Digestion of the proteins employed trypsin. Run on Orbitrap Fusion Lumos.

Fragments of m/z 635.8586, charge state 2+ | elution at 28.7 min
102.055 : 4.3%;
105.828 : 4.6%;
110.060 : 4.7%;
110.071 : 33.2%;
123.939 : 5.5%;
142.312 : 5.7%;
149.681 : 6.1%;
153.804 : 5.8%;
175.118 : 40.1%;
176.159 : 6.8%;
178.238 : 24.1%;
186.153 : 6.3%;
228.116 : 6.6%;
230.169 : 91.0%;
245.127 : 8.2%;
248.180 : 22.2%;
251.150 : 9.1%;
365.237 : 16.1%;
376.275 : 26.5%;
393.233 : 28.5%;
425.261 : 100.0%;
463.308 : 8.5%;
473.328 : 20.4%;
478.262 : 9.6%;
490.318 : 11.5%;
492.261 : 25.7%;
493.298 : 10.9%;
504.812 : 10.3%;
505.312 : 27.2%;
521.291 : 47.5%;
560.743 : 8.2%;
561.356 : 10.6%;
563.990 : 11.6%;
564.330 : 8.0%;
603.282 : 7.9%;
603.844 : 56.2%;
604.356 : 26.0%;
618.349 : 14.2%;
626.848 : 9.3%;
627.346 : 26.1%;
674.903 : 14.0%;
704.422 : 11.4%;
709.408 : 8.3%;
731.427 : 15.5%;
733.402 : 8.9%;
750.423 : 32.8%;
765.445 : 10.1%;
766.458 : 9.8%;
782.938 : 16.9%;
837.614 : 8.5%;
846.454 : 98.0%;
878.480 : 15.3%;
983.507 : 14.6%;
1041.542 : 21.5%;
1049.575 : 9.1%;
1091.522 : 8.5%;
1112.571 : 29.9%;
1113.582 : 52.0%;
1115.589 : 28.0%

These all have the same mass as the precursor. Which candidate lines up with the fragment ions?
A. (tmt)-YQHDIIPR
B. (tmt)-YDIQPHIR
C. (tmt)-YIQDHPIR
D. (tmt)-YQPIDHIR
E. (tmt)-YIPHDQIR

It's D: (tmt)-YQPIDHIR. Matches among the b and y ions: 5 for A, 7 for B, 5 for C, 11 for D and 5 for E.

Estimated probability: 99%
Assigned peaks: 175.12 y(1), 425.26 y(3), 750.42 y(6), 878.48 y(7), 393.23 b(1), 521.29 b(2), 618.35 b(3), 731.43 b(4), 846.45 b(5), 983.51 b(6), 492.26 b(6)++, 733.40 y(6)-NH3, 365.24 a(1), 493.30 a(2), 626.85 precursor-H2O++, 627.35 precursor-NH3++, 251.15 internal HI, 110.07 imm H, 230.17 intact tag